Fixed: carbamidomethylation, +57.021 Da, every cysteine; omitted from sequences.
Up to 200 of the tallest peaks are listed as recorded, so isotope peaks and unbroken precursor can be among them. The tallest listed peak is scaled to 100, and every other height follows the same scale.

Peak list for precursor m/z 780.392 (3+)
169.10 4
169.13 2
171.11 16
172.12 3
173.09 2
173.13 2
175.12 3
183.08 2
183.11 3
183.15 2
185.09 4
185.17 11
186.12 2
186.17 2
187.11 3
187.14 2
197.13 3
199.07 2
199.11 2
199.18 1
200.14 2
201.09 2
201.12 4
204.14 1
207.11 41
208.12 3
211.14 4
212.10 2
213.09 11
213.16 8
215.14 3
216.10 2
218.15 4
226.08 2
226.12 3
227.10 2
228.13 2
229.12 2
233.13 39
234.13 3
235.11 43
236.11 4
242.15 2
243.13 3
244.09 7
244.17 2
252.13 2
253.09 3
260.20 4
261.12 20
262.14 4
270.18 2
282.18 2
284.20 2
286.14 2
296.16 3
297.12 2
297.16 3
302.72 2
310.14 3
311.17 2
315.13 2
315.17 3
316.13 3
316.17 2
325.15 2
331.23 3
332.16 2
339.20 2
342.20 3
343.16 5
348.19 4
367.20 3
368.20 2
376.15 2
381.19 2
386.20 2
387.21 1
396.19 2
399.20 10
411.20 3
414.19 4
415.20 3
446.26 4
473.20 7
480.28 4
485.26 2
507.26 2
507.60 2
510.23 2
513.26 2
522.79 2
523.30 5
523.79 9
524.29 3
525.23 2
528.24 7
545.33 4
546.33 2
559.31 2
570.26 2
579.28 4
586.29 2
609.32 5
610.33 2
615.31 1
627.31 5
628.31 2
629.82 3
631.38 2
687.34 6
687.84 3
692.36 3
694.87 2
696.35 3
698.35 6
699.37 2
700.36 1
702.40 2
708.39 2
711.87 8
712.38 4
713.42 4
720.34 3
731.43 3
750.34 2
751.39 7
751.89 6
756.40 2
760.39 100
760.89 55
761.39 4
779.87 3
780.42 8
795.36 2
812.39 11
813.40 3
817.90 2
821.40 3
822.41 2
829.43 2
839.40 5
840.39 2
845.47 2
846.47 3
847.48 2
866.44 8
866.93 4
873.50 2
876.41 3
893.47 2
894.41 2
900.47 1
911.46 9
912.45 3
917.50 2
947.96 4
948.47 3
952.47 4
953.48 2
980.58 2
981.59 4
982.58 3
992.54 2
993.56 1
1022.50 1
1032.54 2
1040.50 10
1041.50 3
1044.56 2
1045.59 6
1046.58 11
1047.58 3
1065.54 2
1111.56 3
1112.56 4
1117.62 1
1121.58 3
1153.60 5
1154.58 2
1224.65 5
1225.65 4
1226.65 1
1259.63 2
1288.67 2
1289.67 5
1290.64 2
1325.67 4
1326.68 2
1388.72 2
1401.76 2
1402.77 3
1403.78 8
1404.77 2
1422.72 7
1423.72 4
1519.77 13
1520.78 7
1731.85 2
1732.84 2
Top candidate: AYLPYPDPPTAIEVNAVEHDK
Estimated probability: 99%
Chemical formula: C107H159N25O34
Cleavages seen: 17 of 20
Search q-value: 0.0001
Protein: Ig-like and fibronectin type-III domain-containing protein 2 (igdb-2, O18023)
Location: 283-303
Precursor neutral mass: 2338.154 Da
Residues the ladder does not order: A1-Y2, T10-A11, D20-K21
Peak labels:
m/z 171.11: AV internal
m/z 172.12: AV internal isotope
m/z 173.09: TA internal
m/z 183.15: LP-CO internal
m/z 185.09: PD-CO internal
m/z 199.11: PT internal
m/z 201.12: EV-CO internal
m/z 207.11: a2
m/z 208.12: a2 isotope
m/z 211.14: LP internal
m/z 213.09: PD internal
m/z 215.14: IE-CO internal
m/z 229.12: EV internal
m/z 233.13: PY-CO internal
m/z 234.13: PY-CO internal isotope
m/z 235.11: b2
m/z 236.11: b2 isotope
m/z 243.13: IE internal
m/z 253.09: HD internal
m/z 261.12: PY internal
m/z 262.14: y2
m/z 296.16: PPT internal
m/z 310.14: PDP internal
m/z 325.15: EVN-H2O internal
m/z 342.20: IEV internal
m/z 343.16: EVN internal
m/z 348.19: b3
m/z 367.20: PPTA internal
m/z 381.19: y3-H2O
m/z 399.20: y3
m/z 473.20: PYPD internal
m/z 480.28: PPTAI internal
m/z 510.23: y4-H2O
m/z 528.24: y4
m/z 570.26: PYPDP internal
m/z 579.28: PDPPTA internal
m/z 609.32: PPTAIE internal
m/z 610.33: PPTAIE internal isotope
m/z 627.31: y5
m/z 628.31: y5 isotope
m/z 698.35: y6
m/z 711.87: y13++
m/z 751.39: y14-H2O++
m/z 751.89: y14-H2O++ isotope
m/z 760.39: y14++
m/z 760.89: y14++ isotope
m/z 761.39: y14++ 2nd isotope
m/z 795.36: y7-NH3
m/z 812.39: y7
m/z 813.40: y7 isotope
m/z 817.90: y15++
m/z 866.44: y16++
m/z 866.93: y16++ isotope
m/z 911.46: y8
m/z 947.96: y17++
m/z 1022.50: y9-H2O
m/z 1040.50: y9
m/z 1041.50: y9 isotope
m/z 1153.60: y10
m/z 1325.67: y12
m/z 1326.68: y12 isotope
m/z 1422.72: y13
m/z 1423.72: y13 isotope
m/z 1519.77: y14
m/z 1520.78: y14 isotope
m/z 1731.85: y16
m/z 1732.84: y16 isotope

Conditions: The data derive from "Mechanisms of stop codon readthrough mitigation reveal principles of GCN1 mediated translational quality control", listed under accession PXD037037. The study covers Caenorhabditis elegans and Homo sapiens. Cleaved with trypsin. Fragmentation was carried out by HCD, with Q Exactive HF as the instrument.